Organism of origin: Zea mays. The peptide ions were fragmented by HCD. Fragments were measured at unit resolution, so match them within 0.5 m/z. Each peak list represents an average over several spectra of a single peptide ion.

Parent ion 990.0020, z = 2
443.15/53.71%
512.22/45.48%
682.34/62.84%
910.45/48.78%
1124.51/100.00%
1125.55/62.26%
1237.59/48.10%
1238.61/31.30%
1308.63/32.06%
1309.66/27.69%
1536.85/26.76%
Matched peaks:
512.22  y4
682.34  y6 +AV
910.45  y8 +LD
1124.51  y10 +VD
1237.59  y11 +L
1308.63  y12 +A
1536.85  y14 +LD
443.15  b4
1125.55  y10 iso1
1238.61  y11 iso1
1309.66  y12 iso1
Ranking:
#1 DVEVLDALVDLDAVSSYR | probable
Modifications: none | Formula: C86H139N21O32 | Monoisotopic mass: 1977.9895 Da